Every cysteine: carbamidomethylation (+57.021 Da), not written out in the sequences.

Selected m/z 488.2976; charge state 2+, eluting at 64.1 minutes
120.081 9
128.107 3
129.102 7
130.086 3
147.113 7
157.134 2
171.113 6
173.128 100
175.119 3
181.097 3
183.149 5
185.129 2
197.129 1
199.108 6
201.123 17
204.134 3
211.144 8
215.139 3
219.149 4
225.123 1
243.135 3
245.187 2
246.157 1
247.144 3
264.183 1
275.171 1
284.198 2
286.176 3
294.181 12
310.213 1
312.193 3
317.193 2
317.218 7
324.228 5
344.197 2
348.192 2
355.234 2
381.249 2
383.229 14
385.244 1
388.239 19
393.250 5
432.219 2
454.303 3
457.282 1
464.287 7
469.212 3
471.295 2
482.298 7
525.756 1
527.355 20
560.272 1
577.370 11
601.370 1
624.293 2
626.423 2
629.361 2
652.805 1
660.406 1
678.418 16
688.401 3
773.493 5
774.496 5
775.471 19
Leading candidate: SIPTLAVFK [secure, 99%]
Mods: none | Formula: C47H78N10O12 | Calculated monoisotopic mass: 974.5801 Da | Precursor mass error: +0.6 ppm | Bond coverage: 7 of 8 | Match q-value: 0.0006 | Observed mass: 974.581 Da | Cleavage: one end was not made by the enzyme
Peaks accounted for: 147.113 y1 +K, 294.181 y2 +F, 393.250 y3 +V, 464.287 y4 +A, 577.370 y5 +L, 678.418 y6 +T, 775.471 y7 +P, 388.239 y7²⁺, 201.123 b2 +SI, 129.102 y1-H2O, 130.086 y1-NH3, 660.406 y6-H2O, 173.128 a2, 157.134 int LA-CO, 171.113 int AV, 181.097 int PT-H2O, 183.149 int IP-CO, 185.129 int LA, 197.129 int TL-H2O, 199.108 int PT, 211.144 int IP, 215.139 int TL, 219.149 int VF-CO, 247.144 int VF, 284.198 int LAV, 286.176 int TLA, 312.193 int IPT, 383.229 int PTLA, 385.244 int TLAV, 482.298 int PTLAV, 629.361 int PTLAVF, 120.081 immonium F

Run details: The protein sample was treated with trypsin for digestion. Instrument: Orbitrap Exploris 480; fragmentation: HCD.